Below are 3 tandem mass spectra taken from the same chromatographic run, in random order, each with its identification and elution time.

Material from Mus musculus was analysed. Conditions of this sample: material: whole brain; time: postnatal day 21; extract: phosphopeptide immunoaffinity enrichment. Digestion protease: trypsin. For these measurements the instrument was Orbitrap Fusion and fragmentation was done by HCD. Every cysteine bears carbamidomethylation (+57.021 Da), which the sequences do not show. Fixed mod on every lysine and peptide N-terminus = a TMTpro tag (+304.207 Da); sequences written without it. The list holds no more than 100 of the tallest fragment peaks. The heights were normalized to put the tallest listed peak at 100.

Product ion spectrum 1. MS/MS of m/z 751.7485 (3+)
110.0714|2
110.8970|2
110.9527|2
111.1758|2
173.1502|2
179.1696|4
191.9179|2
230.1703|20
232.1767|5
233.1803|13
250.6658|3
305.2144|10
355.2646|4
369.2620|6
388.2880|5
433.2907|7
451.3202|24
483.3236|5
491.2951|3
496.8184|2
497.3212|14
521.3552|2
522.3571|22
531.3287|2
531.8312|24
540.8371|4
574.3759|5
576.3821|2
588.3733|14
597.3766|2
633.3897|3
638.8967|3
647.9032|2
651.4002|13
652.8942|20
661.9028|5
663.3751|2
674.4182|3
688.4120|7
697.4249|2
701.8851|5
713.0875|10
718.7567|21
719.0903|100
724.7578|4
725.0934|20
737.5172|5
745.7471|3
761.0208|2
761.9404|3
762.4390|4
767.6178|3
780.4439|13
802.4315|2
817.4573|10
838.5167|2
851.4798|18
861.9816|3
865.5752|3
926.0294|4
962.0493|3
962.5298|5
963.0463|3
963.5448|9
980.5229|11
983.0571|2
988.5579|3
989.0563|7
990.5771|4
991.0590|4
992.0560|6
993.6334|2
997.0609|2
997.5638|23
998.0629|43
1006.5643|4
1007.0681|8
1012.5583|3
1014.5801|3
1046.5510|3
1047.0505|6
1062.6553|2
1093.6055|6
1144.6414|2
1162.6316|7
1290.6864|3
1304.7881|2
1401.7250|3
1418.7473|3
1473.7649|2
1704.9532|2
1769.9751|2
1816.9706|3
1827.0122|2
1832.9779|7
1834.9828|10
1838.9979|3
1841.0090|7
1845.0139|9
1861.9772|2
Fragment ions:
* 451.3202 = y1 +K
* 522.3571 = y2 +A
* 651.4002 = y3 +E
* 780.4439 = y4 +E
* 851.4798 = y5 +A
* 980.5229 = y6 +E
* 1093.6055 = y7 +L
* 737.5172 = b1 +K
* 369.2620 = b1^2
* 865.5752 = b2 +Q
* 433.2907 = b2^2
* 993.6334 = b3 +Q
* 497.3212 = b3^2
* 701.8851 = b6^2 +S[+79.9663]LE
* 633.3897 = y3-18
* 762.4390 = y4-18
* 1162.6316 = y8-98
* 1290.6864 = y9-98
* 1418.7473 = y10-98
* 1062.6553 = b4-98
* 531.8312 = b4-98^2
* 588.3733 = b5-98^2
* 1304.7881 = b6-98
* 652.8942 = b6-98^2
* 688.4120 = b7-98^2
* 817.4573 = b9-98^2
* 1704.9532 = b10-98
* 719.0903 = precursor-98^3
* 745.7471 = precursor-18^3
* 305.2144 = cleaved tag
Best hit: KQQS[+79.9663]LEAEEAK
Est. probability: 99%
Eluted at 46.2 min

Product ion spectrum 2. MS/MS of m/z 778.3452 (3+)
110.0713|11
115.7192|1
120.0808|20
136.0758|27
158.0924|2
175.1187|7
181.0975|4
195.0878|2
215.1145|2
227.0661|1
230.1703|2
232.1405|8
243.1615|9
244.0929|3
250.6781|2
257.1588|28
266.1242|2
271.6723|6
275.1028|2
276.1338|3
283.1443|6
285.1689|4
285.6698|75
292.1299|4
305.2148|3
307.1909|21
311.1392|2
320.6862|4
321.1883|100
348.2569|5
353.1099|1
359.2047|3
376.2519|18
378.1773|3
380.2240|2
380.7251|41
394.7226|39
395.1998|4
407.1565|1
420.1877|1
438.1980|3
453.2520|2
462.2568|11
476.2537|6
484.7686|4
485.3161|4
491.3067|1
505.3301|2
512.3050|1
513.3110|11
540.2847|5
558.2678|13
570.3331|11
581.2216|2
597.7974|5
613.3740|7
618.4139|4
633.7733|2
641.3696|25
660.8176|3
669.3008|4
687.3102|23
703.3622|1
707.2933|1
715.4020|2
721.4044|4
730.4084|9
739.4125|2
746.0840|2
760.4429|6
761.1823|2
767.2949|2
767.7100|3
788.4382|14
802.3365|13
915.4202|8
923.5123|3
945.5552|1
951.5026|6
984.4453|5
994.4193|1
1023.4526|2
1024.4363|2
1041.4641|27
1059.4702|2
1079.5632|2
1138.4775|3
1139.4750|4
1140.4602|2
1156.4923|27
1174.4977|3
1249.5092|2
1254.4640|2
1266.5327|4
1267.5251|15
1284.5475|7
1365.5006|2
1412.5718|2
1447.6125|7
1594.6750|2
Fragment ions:
* 175.1187 = y1 +R
* 232.1405 = y2 +G
* 395.1998 = y3 +Y
* 558.2678 = y4 +Y
* 687.3102 = y5 +E
* 802.3365 = y6 +D
* 915.4202 = y7 +L
* 1254.4640 = y10 +DGS[+79.9663]
* 376.2519 = b1 +A
* 513.3110 = b2 +H
* 257.1588 = b2^2
* 570.3331 = b3 +G
* 285.6698 = b3^2
* 641.3696 = b4 +A
* 321.1883 = b4^2
* 788.4382 = b5 +F
* 394.7226 = b5^2
* 951.5026 = b6 +Y
* 476.2537 = b6^2
* 1079.5632 = b7 +Q
* 540.2847 = b7^2
* 597.7974 = b8^2 +D
* 158.0924 = y1-17
* 215.1145 = y2-17
* 378.1773 = y3-17
* 669.3008 = y5-18
* 984.4453 = y8-98
* 1041.4641 = y9-98
* 1156.4923 = y10-98
* 1284.5475 = y11-98
* 1365.5006 = y11-17
* 1447.6125 = y12-98
* 1594.6750 = y13-98
* 660.8176 = b10-98^2
* 348.2569 = a1
* 485.3161 = a2
* 613.3740 = a4
* 760.4429 = a5
* 923.5123 = a6
* 195.0878 = int(HG)
* 244.0929 = int(QD)
* 266.1242 = int(HGA)
* 276.1338 = int(GAF)
* 283.1443 = int(FY-28)
* 292.1299 = int(YQ)
* 311.1392 = int(FY)
* 407.1565 = int(YQD)
* 110.0713 = immonium H
* 120.0808 = immonium F
* 136.0758 = immonium Y
* 305.2148 = cleaved tag
Best hit: AHGAFYQDGS[+79.9663]LDEYYGR
Est. probability: 99%
Eluted at 75.1 min

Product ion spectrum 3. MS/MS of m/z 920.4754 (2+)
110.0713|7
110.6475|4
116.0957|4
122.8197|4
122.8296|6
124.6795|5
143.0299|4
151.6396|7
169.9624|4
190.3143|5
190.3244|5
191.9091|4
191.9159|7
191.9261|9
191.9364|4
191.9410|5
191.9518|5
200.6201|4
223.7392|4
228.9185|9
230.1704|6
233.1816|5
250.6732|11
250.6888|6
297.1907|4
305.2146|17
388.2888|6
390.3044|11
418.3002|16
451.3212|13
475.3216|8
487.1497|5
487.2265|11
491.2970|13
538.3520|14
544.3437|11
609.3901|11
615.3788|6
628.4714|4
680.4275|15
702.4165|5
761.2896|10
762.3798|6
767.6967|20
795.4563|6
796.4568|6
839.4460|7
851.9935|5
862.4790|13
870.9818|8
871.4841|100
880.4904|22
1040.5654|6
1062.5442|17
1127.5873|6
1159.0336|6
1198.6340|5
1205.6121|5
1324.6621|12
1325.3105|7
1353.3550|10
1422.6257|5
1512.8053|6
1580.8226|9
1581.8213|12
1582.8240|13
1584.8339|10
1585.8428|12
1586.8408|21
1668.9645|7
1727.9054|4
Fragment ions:
* 451.3212 = y1 +K
* 538.3520 = y2 +S
* 609.3901 = y3 +A
* 680.4275 = y4 +A
* 795.4563 = y5 +D
* 1040.5654 = y8 +SSA
* 1127.5873 = y9 +S
* 1198.6340 = y10 +A
* 418.3002 = b1 +I
* 475.3216 = b2 +G
* 1324.6621 = y12-98
* 544.3437 = b3-98
* 615.3788 = b4-98
* 702.4165 = b5-98
* 1062.5442 = b9-98
* 390.3044 = a1
* 871.4841 = precursor-98^2
* 305.2146 = cleaved tag
Best hit: IGS[+79.9663]ASSSADAASK
Est. probability: 99%
Eluted at 56.1 min